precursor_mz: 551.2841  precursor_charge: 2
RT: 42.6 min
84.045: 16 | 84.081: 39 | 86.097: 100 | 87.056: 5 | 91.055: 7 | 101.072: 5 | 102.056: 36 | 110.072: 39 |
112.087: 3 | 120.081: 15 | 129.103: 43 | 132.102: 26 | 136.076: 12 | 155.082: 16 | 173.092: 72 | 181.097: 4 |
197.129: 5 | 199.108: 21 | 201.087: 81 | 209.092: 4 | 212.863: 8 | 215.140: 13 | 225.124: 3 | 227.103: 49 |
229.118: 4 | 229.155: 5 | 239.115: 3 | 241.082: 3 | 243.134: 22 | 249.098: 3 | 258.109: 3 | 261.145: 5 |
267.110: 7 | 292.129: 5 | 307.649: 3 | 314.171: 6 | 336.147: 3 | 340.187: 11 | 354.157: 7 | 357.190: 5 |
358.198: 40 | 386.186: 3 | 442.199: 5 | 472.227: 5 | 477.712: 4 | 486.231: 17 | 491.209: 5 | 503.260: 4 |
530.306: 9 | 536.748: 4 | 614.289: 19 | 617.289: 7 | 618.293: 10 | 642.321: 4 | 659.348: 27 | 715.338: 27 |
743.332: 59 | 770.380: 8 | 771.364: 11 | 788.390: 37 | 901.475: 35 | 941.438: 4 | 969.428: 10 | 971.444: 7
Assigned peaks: 84.05 (imm. E-H2O) | 86.10 (imm. L/I) | 87.06 (imm. N) | 101.07 (imm. Q) | 102.06 (imm. E) | 112.09 (imm. R-NH3) | 132.10 (y1) | 173.09 (a2) | 201.09 (b2) | 229.12 (y2-NH3) | 314.17 (b3) | 386.19 (y6-NH3²⁺) | 530.31 (y4) | 642.32 (y5-NH3) | 659.35 (y5) | 770.38 (y6-H2O) | 771.36 (y6-NH3) | 788.39 (y6) | 901.48 (y7)
Ranked matches:
1) AELEERQNL: confident, 99%
Modified residues: none
Formula: C45H76N14O18
Explained intensity: 45%
Backbone bonds with an ion: 5 of 8
Protein: ATPase family AAA domain-containing protein 5 (ATAD5, Q96QE3)
Measured neutral mass: 1100.554 Da

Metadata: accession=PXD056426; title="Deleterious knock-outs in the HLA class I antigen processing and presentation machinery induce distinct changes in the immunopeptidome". Species of origin: Homo sapiens. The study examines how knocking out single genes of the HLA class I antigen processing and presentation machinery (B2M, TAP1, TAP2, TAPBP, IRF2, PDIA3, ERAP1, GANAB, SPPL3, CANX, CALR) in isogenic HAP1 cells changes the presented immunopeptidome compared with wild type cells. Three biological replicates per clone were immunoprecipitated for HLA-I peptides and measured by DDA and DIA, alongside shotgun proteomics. The sample: strain: HAP1; material: cultured cells; extract: HLA class I immunopeptides (W6/32 immunoprecipitation). Enzyme field: none; sample not digested. The instrument in this experiment was Q Exactive HF; ions were fragmented by HCD.